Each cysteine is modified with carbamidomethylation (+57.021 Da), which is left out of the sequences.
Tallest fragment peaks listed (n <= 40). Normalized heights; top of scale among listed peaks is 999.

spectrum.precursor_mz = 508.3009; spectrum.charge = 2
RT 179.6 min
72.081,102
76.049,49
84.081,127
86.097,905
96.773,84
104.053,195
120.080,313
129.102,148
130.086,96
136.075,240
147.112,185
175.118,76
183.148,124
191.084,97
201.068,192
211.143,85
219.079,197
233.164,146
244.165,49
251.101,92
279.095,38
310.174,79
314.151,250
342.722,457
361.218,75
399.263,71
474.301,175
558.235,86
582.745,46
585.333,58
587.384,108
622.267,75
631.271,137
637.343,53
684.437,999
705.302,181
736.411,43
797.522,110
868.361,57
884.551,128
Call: MSLPLLVSR
Confidence in the match: 99%
Modifications: none
Chemical formula: C45H82N12O12S
Error: -2.3 ppm
Matched intensity: 65%
Bond coverage: 7 of 8
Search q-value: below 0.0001
Measured neutral mass: 1014.587 Da
Order taken from the database: V7-S8
Peak assignments: y(6) at 684.437 | imm(L/I) at 86.097 | y(6)++ at 342.722 | b(3)-H2O at 314.151 | b(2) at 219.079 | imm(M) at 104.053 | b(2)-H2O at 201.068 | y(4) at 474.301 | y(8) at 884.551 | internal LP-CO at 183.148 | y(7) at 797.522 | y(5) at 587.384 | imm(V) at 72.081 | a(2) at 191.084 | internal LP at 211.143 | y(1) at 175.118 | y(3) at 361.218 | y(7)++ at 399.263

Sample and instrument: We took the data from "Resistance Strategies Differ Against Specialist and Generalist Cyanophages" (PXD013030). Experimental condition: organism: Synechococcus; treatment: cyanophage infection. Proteins were digested with trypsin. Instrument: Q Exactive (fragmentation by HCD).